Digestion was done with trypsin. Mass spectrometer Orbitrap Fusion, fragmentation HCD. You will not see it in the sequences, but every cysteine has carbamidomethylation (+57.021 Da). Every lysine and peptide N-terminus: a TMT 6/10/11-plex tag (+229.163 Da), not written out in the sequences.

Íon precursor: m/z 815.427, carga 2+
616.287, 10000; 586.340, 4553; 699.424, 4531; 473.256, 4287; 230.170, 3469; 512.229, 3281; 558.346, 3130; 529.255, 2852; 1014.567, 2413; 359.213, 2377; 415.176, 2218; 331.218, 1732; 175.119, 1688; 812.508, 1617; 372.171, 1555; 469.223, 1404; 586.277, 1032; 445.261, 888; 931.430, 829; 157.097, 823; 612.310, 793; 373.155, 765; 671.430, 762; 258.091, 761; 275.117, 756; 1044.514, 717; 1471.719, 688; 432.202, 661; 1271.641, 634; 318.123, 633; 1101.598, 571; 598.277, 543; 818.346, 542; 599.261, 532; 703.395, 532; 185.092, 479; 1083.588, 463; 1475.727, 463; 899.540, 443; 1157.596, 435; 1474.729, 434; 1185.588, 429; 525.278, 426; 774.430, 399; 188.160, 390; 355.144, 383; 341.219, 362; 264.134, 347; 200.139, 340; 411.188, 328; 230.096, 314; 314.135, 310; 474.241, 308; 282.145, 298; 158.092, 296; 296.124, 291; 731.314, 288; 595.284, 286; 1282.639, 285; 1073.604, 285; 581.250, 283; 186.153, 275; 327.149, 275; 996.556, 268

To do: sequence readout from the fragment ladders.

The 2+ precursor at m/z 815.427 corresponds to a neutral mass of 1628.839 Da.

y series, reading in from the C-terminus, initial value water plus a proton (19.018):
y1 175.119: +156.101 = R
y3 432.202: +257.083 = possibly C(+57.02) + P, or E + Q
y4 529.255: +97.053 = P
y5 616.287: +87.032 = S
y6 731.314: +115.027 = D
y7 818.346: +87.032 = S
y8 931.430: +113.084 = L/I
y9 1044.514: +113.084 = L/I
y10 1157.596: +113.082 = L/I
y11 1271.641: +114.045 = N
Last y ion to MH+: 358.21 = E with the terminal +229.16

Take a proton (1.007) as the start and read the b series from the N-terminus:
b1 359.213: +358.206 = E with the terminal +229.16
b2 473.256: +114.043 = N
b3 586.340: +113.084 = L/I
b4 699.424: +113.084 = L/I
b5 812.508: +113.084 = L/I
b6 899.540: +87.032 = S
b7 1014.567: +115.027 = D
b8 1101.598: +87.031 = S

Combined: ENLLLSDSP<gap 257.083>R. These steps give only the mass of each gap. L stands for leucine or isoleucine, which have the same mass.

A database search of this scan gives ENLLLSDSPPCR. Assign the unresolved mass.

PC(cam) weighs 257.083, for the gap of 257.083.
Whole peptide: calculated 1628.839 Da, measured 1628.839.

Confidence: 99%
Identified fragments: y1 = 175.119 | y3 = 432.202 | y4 = 529.255 | y5 = 616.287 | y6 = 731.314 | y7 = 818.346 | y8 = 931.430 | y9 = 1044.514 | y10 = 1157.596 | y11 = 1271.641 | b1 = 359.213 | b2 = 473.256 | b3 = 586.340 | b4 = 699.424 | b5 = 812.508 | b6 = 899.540 | b7 = 1014.567 | b8 = 1101.598 | y1-NH3 = 158.092 | y2-NH3 = 318.123 | y3-NH3 = 415.176 | y4-NH3 = 512.229 | y5-H2O = 598.277 | y5-NH3 = 599.261 | b7-H2O = 996.556 | b8-H2O = 1083.588 | a1 = 331.218 | a2 = 445.261 | a3 = 558.346 | a4 = 671.430 | a8 = 1073.604 | int SP-CO = 157.097 | int SP = 185.092 | int PC-CO = 230.096 | int PC = 258.091 | int SPP-H2O = 264.134 | int SPP = 282.145 | int NLL = 341.219 | int PPC = 355.144 | tag ion = 230.170